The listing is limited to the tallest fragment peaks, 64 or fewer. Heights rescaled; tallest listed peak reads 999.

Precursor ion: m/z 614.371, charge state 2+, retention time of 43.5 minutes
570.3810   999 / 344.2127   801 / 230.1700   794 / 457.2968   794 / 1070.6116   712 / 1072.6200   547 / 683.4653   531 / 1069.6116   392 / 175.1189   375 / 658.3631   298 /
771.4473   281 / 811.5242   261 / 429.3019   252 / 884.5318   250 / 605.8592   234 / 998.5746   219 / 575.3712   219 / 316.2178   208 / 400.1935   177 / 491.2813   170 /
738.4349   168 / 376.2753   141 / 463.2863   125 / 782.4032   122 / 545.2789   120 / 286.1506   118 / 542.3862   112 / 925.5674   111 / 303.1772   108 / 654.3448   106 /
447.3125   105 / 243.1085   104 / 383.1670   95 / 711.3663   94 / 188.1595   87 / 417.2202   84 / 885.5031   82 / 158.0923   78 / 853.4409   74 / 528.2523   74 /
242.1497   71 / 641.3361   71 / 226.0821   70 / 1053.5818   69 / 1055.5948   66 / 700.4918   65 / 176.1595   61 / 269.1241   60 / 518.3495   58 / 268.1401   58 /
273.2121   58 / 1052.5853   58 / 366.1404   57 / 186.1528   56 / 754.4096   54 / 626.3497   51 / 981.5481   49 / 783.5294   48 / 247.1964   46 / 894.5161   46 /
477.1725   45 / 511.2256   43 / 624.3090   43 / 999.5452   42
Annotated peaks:
  175.12 y1+ +R
  303.18 y2+ +Q
  417.22 y3+ +N
  545.28 y4+ +Q
  658.36 y5+ +L
  771.45 y6+ +I
  884.53 y7+ +L
  344.21 b1+ +(+229.16)-N
  457.30 b2+ +L
  570.38 b3+ +I
  683.47 b4+ +L
  811.52 b5+ +Q
  925.57 b6+ +N
  158.09 y1-NH3+
  286.15 y2-NH3+
  400.19 y3-NH3+
  528.25 y4-NH3+
  641.34 y5-NH3+
  316.22 a1+
  429.30 a2+
  542.39 a3+
  783.53 a5+
  605.86 precursor-NH3++
  242.15 int(LQ)
  243.11 int(QN)
  230.17 cleaved tag
Ranked matches: {"(+229.16)-NLILQNQR": "almost certain, 99%"}
Modifications: a TMT 6/10/11-plex tag on the N-terminus; Chemical formula: C50[13C]4H95N16[15N]O15; Intensity explained: 61%; Stretches of unproven order: none

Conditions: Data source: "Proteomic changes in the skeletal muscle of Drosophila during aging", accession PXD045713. The origin of the sample is Drosophila melanogaster. The study asks how the skeletal muscle proteome of Drosophila changes with age, as part of work on the ubiquitin-conjugating enzyme UBE2D/eff in proteostasis. Thoraces from young (1-week) and old (8-week) male w1118 flies (5 biological replicates each) were TMT-labelled, pooled and fractionated, so every run holds all samples. Experimental condition: run type: fraction series; strain: w1118; material: thorax (skeletal muscle), male; mixed conditions: age 1 week and 8 weeks; fraction: 3. The protein sample was treated with trypsin for digestion. Tandem mass spectra were obtained on Orbitrap Fusion by means of HCD fragmentation.